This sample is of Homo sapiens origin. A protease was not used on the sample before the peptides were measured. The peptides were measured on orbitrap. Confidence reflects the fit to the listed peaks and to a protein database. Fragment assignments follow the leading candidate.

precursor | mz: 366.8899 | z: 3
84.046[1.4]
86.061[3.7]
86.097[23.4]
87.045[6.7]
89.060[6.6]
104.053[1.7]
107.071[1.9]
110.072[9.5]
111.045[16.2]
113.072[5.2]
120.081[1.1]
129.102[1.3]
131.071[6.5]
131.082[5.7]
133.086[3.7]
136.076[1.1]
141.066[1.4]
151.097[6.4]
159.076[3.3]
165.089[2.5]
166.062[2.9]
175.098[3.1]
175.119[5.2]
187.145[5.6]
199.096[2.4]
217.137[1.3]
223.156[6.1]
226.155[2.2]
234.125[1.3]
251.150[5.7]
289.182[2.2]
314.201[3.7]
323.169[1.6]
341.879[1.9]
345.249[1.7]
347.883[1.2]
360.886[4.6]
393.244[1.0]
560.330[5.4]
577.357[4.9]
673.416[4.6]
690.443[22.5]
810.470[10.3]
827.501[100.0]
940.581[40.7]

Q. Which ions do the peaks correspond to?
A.
827.50 y6+
940.58 y7+
86.10 L/I immonium
690.44 y5+
810.47 y6-NH3+
110.07 H immonium
223.16 int(IH-CO)
131.08 a2+
251.15 int(IH)
560.33 y4-NH3+
175.12 y1+
577.36 y4+
673.42 y5-NH3+
360.89 precursor-H2O+++
314.20 y7+++
159.08 b2+
289.18 y4++
141.07 b2-H2O+
347.88 y8+++
120.08 F immonium

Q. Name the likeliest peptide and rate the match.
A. GTIHIFRVR (very high)